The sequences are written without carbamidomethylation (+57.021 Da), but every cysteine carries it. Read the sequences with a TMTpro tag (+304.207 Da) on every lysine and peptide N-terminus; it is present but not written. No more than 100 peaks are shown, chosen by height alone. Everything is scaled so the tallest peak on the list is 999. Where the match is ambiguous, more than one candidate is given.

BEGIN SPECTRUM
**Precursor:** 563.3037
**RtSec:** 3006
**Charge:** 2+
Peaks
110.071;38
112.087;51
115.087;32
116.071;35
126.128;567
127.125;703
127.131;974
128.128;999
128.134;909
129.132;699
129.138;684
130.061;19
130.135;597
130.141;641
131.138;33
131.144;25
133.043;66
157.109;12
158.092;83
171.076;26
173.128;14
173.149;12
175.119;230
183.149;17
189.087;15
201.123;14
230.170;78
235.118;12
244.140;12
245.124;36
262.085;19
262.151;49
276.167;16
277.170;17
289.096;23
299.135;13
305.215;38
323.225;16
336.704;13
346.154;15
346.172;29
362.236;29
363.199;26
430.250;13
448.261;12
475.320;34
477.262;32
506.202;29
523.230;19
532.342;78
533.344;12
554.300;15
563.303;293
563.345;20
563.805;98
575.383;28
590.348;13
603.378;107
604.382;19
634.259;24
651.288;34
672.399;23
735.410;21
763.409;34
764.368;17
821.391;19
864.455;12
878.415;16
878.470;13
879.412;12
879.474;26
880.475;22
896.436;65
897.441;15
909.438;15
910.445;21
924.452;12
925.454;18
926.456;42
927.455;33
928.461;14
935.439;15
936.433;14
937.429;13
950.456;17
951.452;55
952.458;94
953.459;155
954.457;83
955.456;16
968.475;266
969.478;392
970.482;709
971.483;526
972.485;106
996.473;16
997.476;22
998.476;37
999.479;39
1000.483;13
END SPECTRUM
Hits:
1. GLGACTSR [99%]
Modified residues: only the fixed ones
Chemical formula: C39[13C]7H81N13[15N]2O15S
Calculated mass: 1124.5933 Da
Cleavages seen: 7 of 7
Residues whose order the peaks leave open: none
Peaks accounted for: imm. R-NH3 112.087; reporter 126.128; reporter 127.125; reporter 127.131; reporter 128.128; reporter 128.134; reporter 129.132; reporter 129.138; reporter 130.135; reporter 130.141; reporter 131.138; reporter 131.144; imm. C(cam) 133.043; y1-H2O 157.109; y1-NH3 158.092; y1 175.119; y2-H2O 244.140; y2-NH3 245.124; y2 262.151; int GAC 289.096; intact tag 305.215; y3-NH3 346.172; b1 362.236; y3 363.199; b2 475.320; y4-NH3 506.202; y4 523.230; b3 532.342; b3 13C 533.344; parent-H2O++ 554.300; parent++ 563.303; parent++ 13C 563.805; a4 575.383; b4 603.378; b4 13C 604.382; y6-NH3 634.259; y6 651.288; a5 735.410; b5 763.409; y7 764.368; b6 864.455

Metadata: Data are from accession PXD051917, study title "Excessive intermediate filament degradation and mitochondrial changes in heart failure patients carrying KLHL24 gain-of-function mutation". Sample source (organism): Homo sapiens. Proteins were subjected to digestion with trypsin. Precursors were fragmented using HCD; instrument: Orbitrap Exploris 480.